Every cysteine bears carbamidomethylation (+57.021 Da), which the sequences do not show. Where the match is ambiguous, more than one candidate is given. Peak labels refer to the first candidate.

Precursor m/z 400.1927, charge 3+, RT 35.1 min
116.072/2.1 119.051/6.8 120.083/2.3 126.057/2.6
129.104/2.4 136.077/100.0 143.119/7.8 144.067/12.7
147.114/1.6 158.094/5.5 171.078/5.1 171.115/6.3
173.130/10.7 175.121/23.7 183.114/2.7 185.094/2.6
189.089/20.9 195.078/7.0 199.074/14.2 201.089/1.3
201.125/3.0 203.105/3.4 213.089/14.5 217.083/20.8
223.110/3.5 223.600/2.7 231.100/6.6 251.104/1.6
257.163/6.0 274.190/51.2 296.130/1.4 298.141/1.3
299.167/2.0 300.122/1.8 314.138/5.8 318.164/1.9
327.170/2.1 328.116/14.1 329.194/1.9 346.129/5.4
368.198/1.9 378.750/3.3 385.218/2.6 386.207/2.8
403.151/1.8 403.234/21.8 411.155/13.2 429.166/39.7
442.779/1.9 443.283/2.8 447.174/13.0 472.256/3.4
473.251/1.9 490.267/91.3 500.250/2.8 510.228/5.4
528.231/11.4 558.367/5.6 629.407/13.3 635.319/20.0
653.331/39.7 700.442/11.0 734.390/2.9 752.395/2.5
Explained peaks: immonium Y at 136.077; y(1)-NH3 at 158.094; internal TV-CO at 173.130; y(1) at 175.121; internal TV-H2O at 183.114; a(2) at 189.089; b(2)-H2O at 199.074; internal TV at 201.125; internal TE-CO at 203.105; internal TE-H2O at 213.089; b(2) at 217.083; internal YS-CO at 223.110; internal TE at 231.100; internal YS at 251.104; y(2)-NH3 at 257.163; y(2) at 274.190; y(5)-H2O++ at 318.164; y(5)++ at 327.170; b(3)-H2O at 328.116; b(3) at 346.129; y(3)-H2O at 385.218; y(3)-NH3 at 386.207; y(3) at 403.234; b(4)-H2O at 429.166; b(4) at 447.174; y(4)-H2O at 472.256; y(4) at 490.267; b(5)-H2O at 528.231; y(5)-H2O at 635.319; y(5) at 653.331; y(6)-H2O at 734.390; y(6) at 752.395
Top hit: DTETVYSEVR
ID confidence: very high, 99%
Formula: C50H79N13O21
Calculated mass: 1197.5513 Da
Bonds covered: 8 of 9
Taxon: Homo sapiens

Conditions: This sample is of Homo sapiens origin. Digestion: trypsin. Which fragmentation method? HCD.